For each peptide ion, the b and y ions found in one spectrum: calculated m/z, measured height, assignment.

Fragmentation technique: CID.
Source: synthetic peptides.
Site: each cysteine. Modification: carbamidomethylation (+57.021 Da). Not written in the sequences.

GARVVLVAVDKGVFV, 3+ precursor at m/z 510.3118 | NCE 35
192.621 / 1 b4 2+ | 242.156 / 1 b5 2+ | 265.155 / 15 y2 | 275.173 / 1 y5 2+ | 285.167 / 1 b3
298.698 / 1 b6 2+ | 348.232 / 7 b7 2+ | 364.223 / 1 y3 | 382.221 / 4 y7 2+ | 383.750 / 16 b8 2+
384.235 / 16 b4 | 417.740 / 9 y8 2+ | 421.245 / 2 y4 | 433.285 / 14 b9 2+ | 467.274 / 3 y9 2+
483.304 / 2 b5 | 490.798 / 3 b10 2+ | 549.340 / 1 y5 | 554.846 / 5 b11 2+ | 573.350 / 1 y11 2+
596.388 / 4 b6 | 632.890 / 85 b13 2+ | 664.366 / 12 y6 | 695.456 / 8 b7 | 706.425 / 100 b14 2+
736.453 / 1 y14 2+ | 763.435 / 10 y7 | 766.493 / 6 b8 | 834.472 / 5 y8 | 865.562 / 3 b9
933.540 / 1 y9 | 980.589 / 1 b10 | 1046.625 / 1 y10 | 1108.684 / 1 b11

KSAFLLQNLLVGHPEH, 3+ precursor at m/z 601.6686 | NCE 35
191.590 / 1 y3 2+ | 216.134 / 1 b2 | 260.119 / 4 y4 2+ | 274.166 / 1 b5 2+ | 285.119 / 2 y2
287.171 / 1 b3 | 288.630 / 5 y5 2+ | 330.708 / 1 b6 2+ | 338.164 / 13 y6 2+ | 382.172 / 34 y3
434.240 / 7 b4 | 451.758 / 16 b8 2+ | 508.270 / 21 y9 2+ | 508.300 / 21 b9 2+ | 519.231 / 10 y4
547.324 / 16 b5 | 564.842 / 5 b10 2+ | 572.299 / 5 y10 2+ | 576.253 / 66 y5 | 614.377 / 4 b11 2+
628.841 / 7 y11 2+ | 642.887 / 3 b12 2+ | 660.408 / 18 b6 | 675.321 / 100 y6 | 685.383 / 11 y12 2+
711.417 / 21 b13 2+ | 758.917 / 12 y13 2+ | 759.943 / 5 b14 2+ | 788.405 / 77 y7 | 788.466 / 77 b7
794.436 / 18 y14 2+ | 824.464 / 41 b15 2+ | 837.952 / 98 y15 2+ | 901.489 / 7 y8 | 902.509 / 29 b8
1015.532 / 31 y9 | 1015.594 / 31 b9 | 1128.678 / 11 b10 | 1143.591 / 2 y10 | 1227.746 / 3 b11
1256.675 / 1 y11 | 1284.767 / 2 b12 | 1369.759 / 1 y12 | 1421.826 / 1 b13 | 1516.827 / 1 y13

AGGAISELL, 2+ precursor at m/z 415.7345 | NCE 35
129.066 / 5 b2 | 132.102 / 23 y1 | 186.087 / 4 b3 | 245.186 / 44 y2 | 257.124 / 14 b4
370.208 / 29 b5 | 374.229 / 6 y3 | 457.241 / 1 b6 | 461.261 / 9 y4 | 574.345 / 13 y5
586.283 / 36 b7 | 645.382 / 1 y6 | 699.367 / 100 b8 | 702.403 / 8 y7 | 759.425 / 2 y8

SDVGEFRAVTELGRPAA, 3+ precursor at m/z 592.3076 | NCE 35
203.066 / 2 b2 | 236.137 / 1 y5 2+ | 258.145 / 4 y3 | 292.679 / 1 y6 2+ | 302.135 / 3 b3
357.201 / 1 y7 2+ | 359.156 / 2 b4 | 396.188 / 2 b7 2+ | 407.725 / 8 y8 2+ | 414.246 / 4 y4
431.706 / 1 b8 2+ | 457.259 / 3 y9 2+ | 471.267 / 49 y5 | 481.241 / 20 b9 2+ | 488.199 / 7 b5
531.764 / 8 b10 2+ | 570.828 / 19 y11 2+ | 584.352 / 27 y6 | 596.286 / 5 b11 2+ | 644.362 / 18 y12 2+
652.828 / 52 b12 2+ | 681.338 / 19 b13 2+ | 708.883 / 12 y13 2+ | 713.394 / 10 y7 | 737.394 / 35 y14 2+
759.389 / 28 b14 2+ | 786.928 / 21 y15 2+ | 791.368 / 3 b7 | 807.915 / 29 b15 2+ | 814.442 / 18 y8
843.434 / 100 b16 2+ | 844.442 / 34 y16 2+ | 862.405 / 4 b8 | 913.510 / 2 y9 | 961.474 / 7 b9
984.547 / 1 y10 | 1062.521 / 1 b10 | 1191.564 / 2 b11

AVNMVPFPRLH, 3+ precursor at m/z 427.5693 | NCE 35
156.077 / 1 y1 | 171.113 / 13 b2 | 213.135 / 1 y3 2+ | 261.661 / 1 y4 2+ | 269.161 / 1 y2
285.156 / 3 b3 | 335.195 / 1 y5 2+ | 383.722 / 15 y6 2+ | 416.196 / 2 b4 | 433.256 / 5 y7 2+
498.776 / 6 y8 2+ | 506.773 / 1 b9 2+ | 515.265 / 2 b5 | 522.315 / 4 y4 | 555.797 / 100 y9 2+
563.315 / 1 b10 2+ | 605.332 / 2 y10 2+ | 612.317 / 1 b6 | 669.383 / 1 y5 | 759.386 / 1 b7
766.436 / 19 y6 | 865.504 / 1 y7

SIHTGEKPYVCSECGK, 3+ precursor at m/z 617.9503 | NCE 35
201.123 / 1 b2 | 204.134 / 1 y2 | 220.119 / 1 b4 2+ | 247.107 / 1 y4 2+ | 313.151 / 1 b6 2+
338.182 / 11 b3 | 364.165 / 6 y3 | 370.639 / 2 y6 2+ | 377.198 / 1 b7 2+ | 420.173 / 1 y7 2+
439.230 / 7 b4 | 493.208 / 2 y4 | 496.251 / 1 b5 | 501.705 / 1 y8 2+ | 507.256 / 2 b9 2+
550.231 / 18 y9 2+ | 556.790 / 5 b10 2+ | 580.240 / 8 y5 | 625.294 / 3 b6 | 636.806 / 3 b11 2+
678.800 / 3 y11 2+ | 680.322 / 1 b12 2+ | 707.310 / 45 y12 2+ | 740.270 / 19 y6 | 744.843 / 3 b13 2+
753.389 / 7 b7 | 757.834 / 100 y13 2+ | 824.858 / 4 b14 2+ | 839.339 / 11 y7 | 850.442 / 1 b8
1002.402 / 2 y8 | 1013.505 / 1 b9 | 1099.455 / 13 y9 | 1112.573 / 1 b10 | 1227.550 / 1 y10
1272.604 / 1 b11 | 1359.636 / 1 b12 | 1413.614 / 1 y12 | 1488.679 / 1 b13 | 1514.661 / 1 y13

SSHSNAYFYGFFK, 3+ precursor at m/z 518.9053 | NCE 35
147.113 / 1 y1 | 147.594 / 1 y2 2+ | 175.071 / 1 b2 | 221.128 / 1 y3 2+ | 257.106 / 1 b5 2+
292.625 / 5 b6 2+ | 294.181 / 3 y2 | 312.130 / 1 b3 | 331.171 / 19 y5 2+ | 374.156 / 55 b7 2+
399.162 / 1 b4 | 404.705 / 62 y6 2+ | 441.250 / 5 y3 | 447.691 / 44 b8 2+ | 486.237 / 17 y7 2+
498.271 / 53 y4 | 513.205 / 1 b5 | 521.755 / 1 y8 2+ | 529.222 / 9 b9 2+ | 557.733 / 4 b10 2+
584.242 / 28 b6 | 622.293 / 1 y10 2+ | 631.267 / 4 b11 2+ | 661.334 / 86 y5 | 690.822 / 2 y11 2+
704.801 / 6 b12 2+ | 734.338 / 1 y12 2+ | 747.306 / 33 b7 | 808.403 / 100 y6 | 894.374 / 16 b8
971.466 / 5 y7 | 1042.503 / 1 y8 | 1057.437 / 1 b9 | 1114.459 / 1 b10 | 1243.578 / 1 y10
1261.527 / 1 b11

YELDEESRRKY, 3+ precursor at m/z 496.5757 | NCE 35
182.081 / 1 y1 | 233.642 / 1 y3 2+ | 293.113 / 37 b2 | 310.176 / 1 y2 | 311.693 / 1 y4 2+
355.209 / 13 y5 2+ | 406.197 / 3 b3 | 419.730 / 4 y6 2+ | 466.277 / 1 y3 | 484.251 / 13 y7 2+
511.725 / 1 b8 2+ | 521.224 / 2 b4 | 589.775 / 3 b9 2+ | 598.307 / 100 y9 2+ | 622.378 / 1 y4
650.267 / 1 b5 | 653.823 / 13 b10 2+ | 662.828 / 66 y10 2+ | 709.410 / 1 y5 | 779.309 / 1 b6
838.453 / 1 y6

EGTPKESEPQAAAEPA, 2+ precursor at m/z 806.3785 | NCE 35
288.119 / 3 b3 | 387.187 / 20 y4 | 458.225 / 6 y5 | 478.222 / 2 b9 2+ | 513.267 / 2 b5
529.262 / 9 y6 | 542.251 / 2 b10 2+ | 577.770 / 4 b11 2+ | 613.288 / 21 b12 2+ | 642.309 / 5 b6
657.320 / 3 y7 | 662.823 / 81 y13 2+ | 713.328 / 22 b14 2+ | 713.346 / 22 y14 2+ | 729.341 / 12 b7
754.373 / 100 y8 | 761.855 / 88 b15 2+ | 858.384 / 85 b8 | 883.416 / 7 y9 | 955.437 / 2 b9
970.448 / 5 y10 | 1083.495 / 21 b10 | 1099.490 / 5 y11 | 1154.532 / 29 b11 | 1225.570 / 55 b12
1227.585 / 5 y12 | 1324.638 / 2 y13

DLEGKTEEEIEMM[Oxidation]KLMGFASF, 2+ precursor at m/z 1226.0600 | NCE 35
358.161 / 2 b3 | 415.182 / 4 b4 | 471.224 / 3 y4 | 528.245 / 8 y5 | 543.277 / 11 b5
637.293 / 2 b11 2+ | 644.325 / 17 b6 | 654.295 / 4 y11 2+ | 659.286 / 17 y6 | 702.814 / 3 b12 2+
772.370 / 19 y7 | 773.368 / 28 b7 | 775.359 / 5 y13 2+ | 776.331 / 3 b13 2+ | 840.379 / 5 b14 2+
896.921 / 7 b15 2+ | 900.465 / 48 y8 | 902.410 / 33 b8 | 904.401 / 6 y15 2+ | 954.925 / 6 y16 2+
962.441 / 23 b16 2+ | 1018.973 / 8 y17 2+ | 1031.453 / 42 b9 | 1047.483 / 82 y18 2+ | 1047.500 / 82 y9
1064.486 / 32 b18 2+ | 1100.005 / 20 b19 2+ | 1112.005 / 34 y19 2+ | 1143.521 / 44 b20 2+ | 1144.537 / 100 b10
1168.547 / 92 y20 2+ | 1178.541 / 48 y10 | 1273.579 / 52 b11 | 1307.583 / 51 y11 | 1404.620 / 26 b12
1420.667 / 32 y12 | 1549.710 / 23 y13 | 1551.655 / 32 b13 | 1678.753 / 17 y14 | 1679.750 / 39 b14
1792.834 / 17 b15 | 1807.795 / 10 y15 | 1908.843 / 21 y16 | 1923.875 / 19 b16 | 1980.896 / 2 b17

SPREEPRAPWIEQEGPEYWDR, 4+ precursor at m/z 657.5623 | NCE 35
238.616 / 1 y3 2+ | 290.146 / 6 y2 | 300.143 / 1 b5 2+ | 308.495 / 1 b8 3+ | 320.148 / 3 y4 2+
340.846 / 1 b9 3+ | 341.193 / 1 b3 | 402.872 / 1 b10 3+ | 426.720 / 4 b7 2+ | 433.196 / 85 y6 2+
440.567 / 4 b11 3+ | 461.706 / 37 y7 2+ | 462.238 / 27 b8 2+ | 470.236 / 1 b4 | 476.225 / 26 y3
483.581 / 26 b12 3+ | 526.267 / 29 b13 3+ | 569.281 / 26 b14 3+ | 588.288 / 57 b15 3+ | 599.278 / 9 b5
603.804 / 24 b10 2+ | 620.639 / 1 b16 3+ | 639.289 / 22 y4 | 644.639 / 3 y15 3+ | 660.346 / 17 b11 2+
663.654 / 3 b17 3+ | 676.990 / 3 y16 3+ | 696.331 / 1 b6 | 718.008 / 26 b18 3+ | 720.004 / 2 y17 3+
724.868 / 97 b12 2+ | 763.019 / 1 y18 3+ | 768.331 / 7 y5 | 780.034 / 17 b19 3+ | 788.897 / 50 b13 2+
815.052 / 1 y19 3+ | 818.377 / 12 b20 3+ | 847.403 / 1 y20 3+ | 852.432 / 1 b7 | 853.418 / 88 b14 2+
865.384 / 52 y6 | 881.929 / 100 b15 2+ | 922.405 / 49 y7 | 923.469 / 25 b8 | 966.455 / 1 y15 2+
994.977 / 13 b17 2+ | 1020.522 / 1 b9 | 1051.448 / 13 y8 | 1076.508 / 4 b18 2+ | 1079.503 / 1 y17 2+
1144.024 / 1 y18 2+ | 1169.548 / 1 b19 2+ | 1179.506 / 3 y9 | 1206.601 / 1 b10 | 1270.601 / 1 y20 2+
1308.549 / 1 y10